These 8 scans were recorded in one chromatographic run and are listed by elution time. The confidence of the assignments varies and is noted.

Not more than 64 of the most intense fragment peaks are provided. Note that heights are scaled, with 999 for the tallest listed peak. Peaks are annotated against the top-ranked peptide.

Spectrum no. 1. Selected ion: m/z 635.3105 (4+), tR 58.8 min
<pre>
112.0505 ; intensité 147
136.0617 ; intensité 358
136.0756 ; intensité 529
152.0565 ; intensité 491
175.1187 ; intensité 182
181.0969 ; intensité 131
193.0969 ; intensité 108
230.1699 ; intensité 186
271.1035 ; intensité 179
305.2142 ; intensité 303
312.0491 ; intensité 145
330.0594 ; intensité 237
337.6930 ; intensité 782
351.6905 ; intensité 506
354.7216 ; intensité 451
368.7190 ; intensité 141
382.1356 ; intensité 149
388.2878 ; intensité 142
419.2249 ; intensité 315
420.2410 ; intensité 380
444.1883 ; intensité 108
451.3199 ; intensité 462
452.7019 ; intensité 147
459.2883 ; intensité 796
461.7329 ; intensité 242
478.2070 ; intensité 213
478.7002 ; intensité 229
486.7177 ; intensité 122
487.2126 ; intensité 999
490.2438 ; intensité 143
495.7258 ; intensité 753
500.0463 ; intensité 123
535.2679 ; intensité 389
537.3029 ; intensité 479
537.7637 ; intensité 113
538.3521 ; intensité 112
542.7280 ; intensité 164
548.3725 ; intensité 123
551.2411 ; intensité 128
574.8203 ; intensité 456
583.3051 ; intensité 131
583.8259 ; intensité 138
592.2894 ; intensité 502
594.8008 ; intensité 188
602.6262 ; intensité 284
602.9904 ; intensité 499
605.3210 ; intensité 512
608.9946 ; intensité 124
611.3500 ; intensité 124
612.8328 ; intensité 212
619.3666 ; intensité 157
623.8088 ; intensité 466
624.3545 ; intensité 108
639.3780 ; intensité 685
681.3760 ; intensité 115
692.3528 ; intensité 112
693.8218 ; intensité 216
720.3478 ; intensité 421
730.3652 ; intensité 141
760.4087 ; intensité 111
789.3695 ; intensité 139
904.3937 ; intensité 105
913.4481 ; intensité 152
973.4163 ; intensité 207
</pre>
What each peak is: 451.32 [y1 +K(tmtpro)] | 538.35 [y2 +S] | 623.81 [y9(2+)] | 730.37 [y11(2+) +NV] | 459.29 [b2 +(tmtpro)-PG] | 574.82 [y9-98(2+)] | 624.35 [y10-98(2+)] | 681.38 [y11-98(2+)] | 760.41 [y13-98(2+)] | 639.38 [b4-98] | 305.21 [whole tag]
Possible peptides:
#1 (tmtpro)-PGPT(ph)PSGTNVGSSGRS(ph)PSK(tmtpro), very low
#2 (tmtpro)-PGPT(ph)PSGTNVGS(ph)SGRSPSK(tmtpro), very low
#3 (tmtpro)-PGPT(ph)PSGTNVGSS(ph)GRSPSK(tmtpro), very low

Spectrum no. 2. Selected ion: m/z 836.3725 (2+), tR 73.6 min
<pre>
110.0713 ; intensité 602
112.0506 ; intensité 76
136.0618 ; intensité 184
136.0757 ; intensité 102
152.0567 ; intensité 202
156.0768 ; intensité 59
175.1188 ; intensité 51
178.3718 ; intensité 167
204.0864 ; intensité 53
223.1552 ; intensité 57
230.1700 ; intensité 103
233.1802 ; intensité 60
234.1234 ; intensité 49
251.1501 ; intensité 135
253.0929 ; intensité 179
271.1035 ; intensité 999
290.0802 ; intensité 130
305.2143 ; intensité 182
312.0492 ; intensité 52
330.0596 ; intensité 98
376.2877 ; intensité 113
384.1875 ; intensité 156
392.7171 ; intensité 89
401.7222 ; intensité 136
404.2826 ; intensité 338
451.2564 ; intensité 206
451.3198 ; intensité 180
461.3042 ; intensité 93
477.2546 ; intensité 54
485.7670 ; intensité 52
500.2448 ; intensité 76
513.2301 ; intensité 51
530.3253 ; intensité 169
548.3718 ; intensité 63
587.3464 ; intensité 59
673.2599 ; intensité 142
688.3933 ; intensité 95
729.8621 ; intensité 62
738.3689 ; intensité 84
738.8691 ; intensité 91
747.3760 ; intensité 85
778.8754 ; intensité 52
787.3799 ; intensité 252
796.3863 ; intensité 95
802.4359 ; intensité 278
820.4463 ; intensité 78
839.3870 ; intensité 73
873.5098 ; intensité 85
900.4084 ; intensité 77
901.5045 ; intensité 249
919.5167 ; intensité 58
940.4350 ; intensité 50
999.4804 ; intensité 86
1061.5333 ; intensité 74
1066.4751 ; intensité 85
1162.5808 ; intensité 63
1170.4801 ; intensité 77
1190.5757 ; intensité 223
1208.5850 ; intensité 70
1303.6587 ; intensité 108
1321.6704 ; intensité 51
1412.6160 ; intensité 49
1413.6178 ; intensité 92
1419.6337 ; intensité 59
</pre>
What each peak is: 271.10 [y2 +HD] | 384.19 [y3 +L] | 513.23 [y4 +E] | 673.26 [y5 +C(cam)] | 404.28 [b1 +(tmtpro)-V] | 461.30 [b2 +G] | 900.41 [b6] | 999.48 [b7 +V] | 253.09 [y2-18] | 1170.48 [y11-98] | 530.33 [b3-98] | 587.35 [b4-98] | 688.39 [b5-98] | 802.44 [b6-98] | 901.50 [b7-98] | 1061.53 [b8-98] | 1190.58 [b9-98] | 1303.66 [b10-98] | 376.29 [a1] | 787.38 [p-98(2+)] | 223.16 [int. LH-28] | 251.15 [int. LH] | 290.08 [int. C(cam)E] | 110.07 [Imm-H] | 305.21 [whole tag]
Possible peptides:
#1 (tmtpro)-VGS(ph)GTNVC(cam)ELHD, high
Formula: C59[13C]7H108N17[15N]2O27PS; Error: +0.5 ppm; Intensity explained: 59%; Backbone bonds with an ion: 7 of 11; Organism: Mus musculus

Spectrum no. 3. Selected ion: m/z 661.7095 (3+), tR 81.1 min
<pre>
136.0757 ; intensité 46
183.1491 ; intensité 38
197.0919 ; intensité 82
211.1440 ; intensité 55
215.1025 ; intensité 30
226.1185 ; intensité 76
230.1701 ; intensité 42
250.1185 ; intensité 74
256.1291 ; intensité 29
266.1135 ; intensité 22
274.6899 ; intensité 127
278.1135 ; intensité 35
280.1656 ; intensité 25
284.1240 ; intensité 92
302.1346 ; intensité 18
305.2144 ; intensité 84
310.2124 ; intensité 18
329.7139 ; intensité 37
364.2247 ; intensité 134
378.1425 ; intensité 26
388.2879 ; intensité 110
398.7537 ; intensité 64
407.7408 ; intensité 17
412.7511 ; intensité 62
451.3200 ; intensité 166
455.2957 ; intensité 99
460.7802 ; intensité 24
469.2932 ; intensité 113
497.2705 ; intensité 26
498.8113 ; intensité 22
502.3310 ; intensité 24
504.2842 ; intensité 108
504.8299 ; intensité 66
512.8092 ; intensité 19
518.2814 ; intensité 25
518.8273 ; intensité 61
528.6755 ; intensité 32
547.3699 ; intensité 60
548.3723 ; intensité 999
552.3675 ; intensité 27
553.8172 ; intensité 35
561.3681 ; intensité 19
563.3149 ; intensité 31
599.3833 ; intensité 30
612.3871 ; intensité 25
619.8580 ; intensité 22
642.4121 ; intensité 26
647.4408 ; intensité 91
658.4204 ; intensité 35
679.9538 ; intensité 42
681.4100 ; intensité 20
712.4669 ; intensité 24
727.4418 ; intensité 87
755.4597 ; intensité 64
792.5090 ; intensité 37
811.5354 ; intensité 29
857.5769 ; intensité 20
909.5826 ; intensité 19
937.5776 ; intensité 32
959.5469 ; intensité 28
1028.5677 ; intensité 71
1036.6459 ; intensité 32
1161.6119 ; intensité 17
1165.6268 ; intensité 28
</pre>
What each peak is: 451.32 [y1 +K(tmtpro)] | 727.44 [b4] | 364.22 [b4(2+)] | 412.75 [b5(2+) +P] | 937.58 [b6 +I] | 469.29 [b6(2+)] | 512.81 [b7(2+) +S] | 909.58 [a6] | 305.21 [whole tag]
Possible peptides:
#1 (tmtpro)-HAITPISVS(ph)LEK(tmtpro), medium
#2 (tmtpro)-HAITPIS(ph)VSLEK(tmtpro), very low
Organism: Mus musculus

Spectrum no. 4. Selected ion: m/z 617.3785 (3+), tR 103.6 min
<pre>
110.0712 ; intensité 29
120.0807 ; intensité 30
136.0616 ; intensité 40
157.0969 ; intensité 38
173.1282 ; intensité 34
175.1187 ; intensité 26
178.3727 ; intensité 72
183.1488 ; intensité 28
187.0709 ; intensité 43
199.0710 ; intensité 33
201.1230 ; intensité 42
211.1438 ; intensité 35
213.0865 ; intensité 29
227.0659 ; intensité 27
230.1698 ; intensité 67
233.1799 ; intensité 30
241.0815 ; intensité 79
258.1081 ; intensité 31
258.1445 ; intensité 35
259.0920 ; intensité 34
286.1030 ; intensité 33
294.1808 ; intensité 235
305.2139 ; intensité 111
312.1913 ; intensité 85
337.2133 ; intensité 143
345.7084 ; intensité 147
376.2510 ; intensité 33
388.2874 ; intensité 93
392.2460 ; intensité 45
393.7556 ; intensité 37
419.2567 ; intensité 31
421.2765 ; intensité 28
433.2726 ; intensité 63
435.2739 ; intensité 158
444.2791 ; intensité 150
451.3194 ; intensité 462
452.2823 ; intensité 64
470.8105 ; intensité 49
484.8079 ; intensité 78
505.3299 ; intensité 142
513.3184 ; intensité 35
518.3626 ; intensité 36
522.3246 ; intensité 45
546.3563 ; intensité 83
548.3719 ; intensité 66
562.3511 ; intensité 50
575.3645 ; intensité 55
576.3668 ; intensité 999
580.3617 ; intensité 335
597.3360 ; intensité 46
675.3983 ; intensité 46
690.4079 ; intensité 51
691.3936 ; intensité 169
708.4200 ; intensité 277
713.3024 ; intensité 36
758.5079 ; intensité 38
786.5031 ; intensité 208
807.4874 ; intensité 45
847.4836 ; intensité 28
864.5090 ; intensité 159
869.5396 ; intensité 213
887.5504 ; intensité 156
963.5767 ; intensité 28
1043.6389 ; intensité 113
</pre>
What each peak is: 451.32 [y1 +K(tmtpro)] | 580.36 [y2 +E] | 708.42 [y3 +Q] | 807.49 [y4 +V] | 864.51 [y5 +G] | 963.58 [y6 +V] | 392.25 [b1 +(tmtpro)-S] | 505.33 [b2 +L] | 576.37 [b3 +A] | 786.50 [b5 +PL] | 887.55 [b6 +T] | 1043.64 [b8 +VG] | 562.35 [y2-18] | 690.41 [y3-18] | 691.39 [y3-17] | 345.71 [y3-18(2+)] | 847.48 [y5-17] | 869.54 [b6-18] | 548.37 [a3] | 758.51 [a5] | 157.10 [int. VG] | 173.13 [int. TV-28] | 183.15 [int. PL-28] | 201.12 [int. TV] | 211.14 [int. PL] | 258.11 [int. QE] | 258.14 [int. TVG] | 294.18 [int. PLT-18] | 312.19 [int. PLT] | 305.21 [whole tag]
Possible peptides:
#1 (tmtpro)-SLAPLTVGVQEK(tmtpro), high
Formula: C71[13C]14H146N16[15N]4O24; Error: -1.8 ppm; Intensity explained: 70%; Backbone bonds with an ion: 10 of 11; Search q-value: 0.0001; Organism: Mus musculus

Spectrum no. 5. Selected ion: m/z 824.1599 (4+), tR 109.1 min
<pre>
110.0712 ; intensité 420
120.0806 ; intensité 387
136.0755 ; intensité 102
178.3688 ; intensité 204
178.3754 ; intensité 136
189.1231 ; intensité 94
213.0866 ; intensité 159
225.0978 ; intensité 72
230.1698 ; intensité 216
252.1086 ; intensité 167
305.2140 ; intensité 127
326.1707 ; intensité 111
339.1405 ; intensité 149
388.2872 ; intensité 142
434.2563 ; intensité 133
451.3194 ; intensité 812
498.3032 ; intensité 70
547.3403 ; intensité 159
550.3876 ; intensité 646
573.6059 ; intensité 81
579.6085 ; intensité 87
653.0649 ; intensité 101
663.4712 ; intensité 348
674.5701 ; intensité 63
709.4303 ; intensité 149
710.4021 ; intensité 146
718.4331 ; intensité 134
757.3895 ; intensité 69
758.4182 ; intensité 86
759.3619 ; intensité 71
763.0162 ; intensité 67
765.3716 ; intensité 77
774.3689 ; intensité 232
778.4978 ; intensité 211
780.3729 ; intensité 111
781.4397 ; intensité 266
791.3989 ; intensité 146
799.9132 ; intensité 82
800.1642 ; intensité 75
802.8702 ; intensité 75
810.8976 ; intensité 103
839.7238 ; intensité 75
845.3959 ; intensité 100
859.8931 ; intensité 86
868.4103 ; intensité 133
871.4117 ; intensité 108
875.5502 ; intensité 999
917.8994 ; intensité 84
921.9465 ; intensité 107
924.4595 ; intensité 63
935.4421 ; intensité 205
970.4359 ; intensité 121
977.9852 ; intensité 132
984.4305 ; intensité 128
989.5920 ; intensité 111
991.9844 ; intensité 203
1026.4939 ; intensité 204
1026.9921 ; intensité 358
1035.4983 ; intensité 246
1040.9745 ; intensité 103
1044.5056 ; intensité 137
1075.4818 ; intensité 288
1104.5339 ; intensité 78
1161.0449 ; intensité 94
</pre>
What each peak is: 451.32 [y1 +K(tmtpro)] | 550.39 [y2 +V] | 663.47 [y3 +I] | 778.50 [y4 +D] | 875.55 [y5 +P] | 989.59 [y6 +N] | 434.26 [b1 +(tmtpro)-E] | 547.34 [b2 +L] | 710.40 [b3 +Y] | 781.44 [b4 +A] | 984.43 [b13(2+)] | 1040.97 [b14(2+) +I] | 791.40 [b11-98(2+)] | 871.41 [b12-98(2+)] | 935.44 [b13-98(2+)] | 991.98 [b14-98(2+)] | 1035.50 [b15-98(2+)] | 1075.48 [b15-18(2+)] | 1161.04 [b17-98(2+)] | 213.09 [int. PD] | 225.10 [int. SH] | 252.11 [int. HN] | 326.17 [int. PDI] | 339.14 [int. SHN] | 110.07 [Imm-H] | 136.08 [Imm-Y] | 305.21 [whole tag]
Possible peptides:
#1 (tmtpro)-ELYAMDISRES(ph)C(cam)QISHNPDIVK(tmtpro), low
#2 (tmtpro)-ELYAMDIS(ph)RESC(cam)QISHNPDIVK(tmtpro), very low
Organism: Mus musculus

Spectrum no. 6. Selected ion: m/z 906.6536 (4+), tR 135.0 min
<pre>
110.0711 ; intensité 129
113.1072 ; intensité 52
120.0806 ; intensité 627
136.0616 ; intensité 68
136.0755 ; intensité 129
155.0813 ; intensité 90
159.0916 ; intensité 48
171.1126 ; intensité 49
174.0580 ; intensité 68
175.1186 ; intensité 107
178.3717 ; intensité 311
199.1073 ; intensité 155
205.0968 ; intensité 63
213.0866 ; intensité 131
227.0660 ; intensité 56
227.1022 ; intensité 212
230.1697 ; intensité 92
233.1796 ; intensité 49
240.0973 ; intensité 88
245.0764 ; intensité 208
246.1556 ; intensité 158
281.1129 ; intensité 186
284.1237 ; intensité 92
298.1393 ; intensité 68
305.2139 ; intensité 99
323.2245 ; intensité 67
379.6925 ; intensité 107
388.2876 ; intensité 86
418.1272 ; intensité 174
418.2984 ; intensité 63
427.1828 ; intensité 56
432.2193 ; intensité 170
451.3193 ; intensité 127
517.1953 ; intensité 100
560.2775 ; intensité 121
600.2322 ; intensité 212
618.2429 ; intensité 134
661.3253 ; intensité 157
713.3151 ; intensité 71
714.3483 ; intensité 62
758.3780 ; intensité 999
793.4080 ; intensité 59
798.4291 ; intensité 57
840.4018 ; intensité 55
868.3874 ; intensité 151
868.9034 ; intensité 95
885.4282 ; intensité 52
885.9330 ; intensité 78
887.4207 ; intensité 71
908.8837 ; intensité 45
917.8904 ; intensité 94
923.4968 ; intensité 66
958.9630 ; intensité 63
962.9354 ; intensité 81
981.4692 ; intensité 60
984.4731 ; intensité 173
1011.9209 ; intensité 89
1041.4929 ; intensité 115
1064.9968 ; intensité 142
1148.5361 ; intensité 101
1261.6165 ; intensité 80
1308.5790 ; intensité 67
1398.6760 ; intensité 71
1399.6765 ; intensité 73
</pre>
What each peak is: 175.12 [y1 +R] | 246.16 [y2 +A] | 432.22 [y4 +GE] | 560.28 [y5 +Q] | 661.33 [y6 +T] | 758.38 [y7 +P] | 379.69 [y7(2+)] | 887.42 [y8 +E] | 984.47 [y9 +P] | 1041.49 [y10 +G] | 174.06 [b1 +(ac)-M] | 418.13 [b3 +ED] | 517.20 [b4 +V] | 618.24 [b5 +T] | 868.39 [b7 +LH] | 981.47 [b8 +I] | 885.43 [b15(2+)] | 958.96 [b16(2+) +F] | 1065.00 [b18(2+) +PD] | 600.23 [b5-18] | 713.32 [b6-18] | 155.08 [int. GP] | 171.11 [int. PT-28] | 199.11 [int. PT] | 205.10 [int. GF] | 213.09 [int. PD] | 227.07 [int. ED-18] | 227.10 [int. PE] | 245.08 [int. ED] | 284.12 [int. PDA] | 110.07 [Imm-H] | 120.08 [Imm-F] | 136.08 [Imm-Y] | 885.93 [b15(2+) 13C]
Possible peptides:
#1 (ac)-MEDVTLHIVERPYSGFPDASS(ph)EGPEPTQGEAR, low
#2 (ac)-MEDVTLHIVERPYSGFPDAS(ph)SEGPEPTQGEAR, low
Organism: Mus musculus

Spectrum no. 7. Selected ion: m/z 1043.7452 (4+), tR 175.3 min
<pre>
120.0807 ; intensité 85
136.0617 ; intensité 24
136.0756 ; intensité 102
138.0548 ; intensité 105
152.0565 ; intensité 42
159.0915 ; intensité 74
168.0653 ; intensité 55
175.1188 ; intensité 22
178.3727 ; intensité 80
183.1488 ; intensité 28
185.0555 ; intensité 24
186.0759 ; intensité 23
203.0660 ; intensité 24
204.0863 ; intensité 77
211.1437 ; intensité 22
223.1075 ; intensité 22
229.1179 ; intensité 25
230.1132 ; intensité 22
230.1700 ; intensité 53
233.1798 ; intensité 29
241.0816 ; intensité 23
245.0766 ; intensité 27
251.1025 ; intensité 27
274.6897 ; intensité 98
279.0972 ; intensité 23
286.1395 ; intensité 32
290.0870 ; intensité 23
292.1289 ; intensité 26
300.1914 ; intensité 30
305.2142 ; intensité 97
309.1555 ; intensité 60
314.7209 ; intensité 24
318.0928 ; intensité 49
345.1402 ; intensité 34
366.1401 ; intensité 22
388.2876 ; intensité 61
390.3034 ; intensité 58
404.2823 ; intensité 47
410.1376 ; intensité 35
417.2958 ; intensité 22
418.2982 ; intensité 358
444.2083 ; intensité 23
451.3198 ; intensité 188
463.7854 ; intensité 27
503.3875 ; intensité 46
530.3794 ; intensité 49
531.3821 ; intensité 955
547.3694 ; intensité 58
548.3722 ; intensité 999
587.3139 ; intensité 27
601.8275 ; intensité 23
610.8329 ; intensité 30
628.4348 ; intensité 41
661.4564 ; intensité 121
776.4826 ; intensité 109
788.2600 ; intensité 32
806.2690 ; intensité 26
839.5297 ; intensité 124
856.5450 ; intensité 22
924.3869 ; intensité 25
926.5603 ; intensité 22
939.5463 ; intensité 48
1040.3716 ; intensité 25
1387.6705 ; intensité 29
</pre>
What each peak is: 451.32 [y1 +K(tmtpro)] | 548.37 [y2 +P] | 274.69 [y2(2+)] | 661.46 [y3 +L] | 776.48 [y4 +D] | 939.55 [y5 +Y] | 1387.67 [y9] | 418.30 [b1 +(tmtpro)-L] | 531.38 [b2 +L] | 628.43 [b3 +P] | 839.53 [b5 +PN] | 926.56 [b6 +S] | 390.30 [a1] | 503.39 [a2] | 183.15 [int. LP-28] | 185.06 [int. SD-18] | 203.07 [int. SD] | 211.14 [int. LP] | 223.11 [int. SY-28] | 229.12 [int. DL] | 230.11 [int. SAA] | 251.10 [int. SY] | 279.10 [int. YD] | 286.14 [int. AVD] | 292.13 [int. YQ] | 309.16 [int. PPN] | 318.09 [int. DSD] | 345.14 [int. DSAA] | 410.14 [int. DMY] | 120.08 [Imm-F] | 136.08 [Imm-Y] | 305.21 [whole tag]
Possible peptides:
#1 (tmtpro)-LLPPNSS(ph)SSSFSYQFSDLDSAAVDSDMYDLPK(tmtpro), very low
#2 (tmtpro)-LLPPNSSS(ph)SSFSYQFSDLDSAAVDSDMYDLPK(tmtpro), very low
#3 (tmtpro)-LLPPNSSSS(ph)SFSYQFSDLDSAAVDSDMYDLPK(tmtpro), very low
#4 (tmtpro)-LLPPNSSSSS(ph)FSYQFSDLDSAAVDSDMYDLPK(tmtpro), very low

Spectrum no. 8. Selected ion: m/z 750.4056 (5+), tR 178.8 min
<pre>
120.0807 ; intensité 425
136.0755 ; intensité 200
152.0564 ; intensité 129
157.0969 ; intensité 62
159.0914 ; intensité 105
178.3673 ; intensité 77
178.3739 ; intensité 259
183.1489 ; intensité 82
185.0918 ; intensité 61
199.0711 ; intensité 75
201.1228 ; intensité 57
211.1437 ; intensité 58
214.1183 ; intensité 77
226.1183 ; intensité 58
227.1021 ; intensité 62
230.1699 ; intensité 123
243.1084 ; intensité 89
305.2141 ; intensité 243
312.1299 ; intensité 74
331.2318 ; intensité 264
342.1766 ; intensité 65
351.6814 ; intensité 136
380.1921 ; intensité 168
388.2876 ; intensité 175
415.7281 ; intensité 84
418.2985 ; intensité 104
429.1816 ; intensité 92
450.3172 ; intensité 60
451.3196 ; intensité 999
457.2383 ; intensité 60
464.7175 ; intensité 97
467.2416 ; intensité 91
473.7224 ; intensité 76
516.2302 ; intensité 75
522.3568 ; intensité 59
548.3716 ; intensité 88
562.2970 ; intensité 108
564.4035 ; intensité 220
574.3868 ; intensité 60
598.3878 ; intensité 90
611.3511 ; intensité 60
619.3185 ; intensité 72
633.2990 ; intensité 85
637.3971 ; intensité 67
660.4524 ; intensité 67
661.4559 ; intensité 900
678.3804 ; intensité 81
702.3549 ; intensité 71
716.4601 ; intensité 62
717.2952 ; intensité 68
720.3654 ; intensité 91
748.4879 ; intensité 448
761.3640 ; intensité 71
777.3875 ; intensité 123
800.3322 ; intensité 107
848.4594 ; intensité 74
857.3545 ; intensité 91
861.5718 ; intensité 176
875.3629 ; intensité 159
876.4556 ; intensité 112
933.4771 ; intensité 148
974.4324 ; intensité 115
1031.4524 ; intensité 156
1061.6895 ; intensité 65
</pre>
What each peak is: 451.32 [y1 +K(tmtpro)] | 564.40 [y2 +L] | 661.46 [y3 +P] | 331.23 [y3(2+)] | 748.49 [y4 +S] | 861.57 [y5 +L] | 1061.69 [y7 +SL] | 717.30 [b4] | 875.36 [b6 +TG] | 974.43 [b7 +V] | 1031.45 [b8 +G] | 562.30 [b3-98] | 619.32 [b4-98] | 720.37 [b5-98] | 800.33 [b5-18] | 777.39 [b6-98] | 857.35 [b6-18] | 876.46 [b7-98] | 933.48 [b8-98] | 157.10 [int. GV] | 183.15 [int. PL-28] | 185.09 [int. SP] | 201.12 [int. VT] | 211.14 [int. PL] | 214.12 [int. VN] | 243.11 [int. NQ] | 342.18 [int. VNQ] | 120.08 [Imm-F] | 305.21 [whole tag]
Possible peptides:
#1 (tmtpro)-GS(ph)MGTGVGLGGFGGAGVGGITAVTVNQSLLSPLK(tmtpro), fairly high
Formula: C149[13C]14H274N39[15N]4O52PS; Error: -0.3 ppm; Intensity explained: 63%; Backbone bonds with an ion: 10 of 33; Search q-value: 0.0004; Organism: Mus musculus

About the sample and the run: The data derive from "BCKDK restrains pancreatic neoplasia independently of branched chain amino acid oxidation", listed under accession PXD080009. The sample analysed here came from Mus musculus. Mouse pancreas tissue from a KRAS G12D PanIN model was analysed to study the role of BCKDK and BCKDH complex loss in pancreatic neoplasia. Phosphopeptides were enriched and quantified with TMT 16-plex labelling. Recorded for this sample: material: pancreas tissue; extract: phosphopeptide enrichment (Fe-NTA). Enzymatic digestion was performed using trypsin. Spectra were recorded on Orbitrap Fusion Lumos using HCD fragmentation.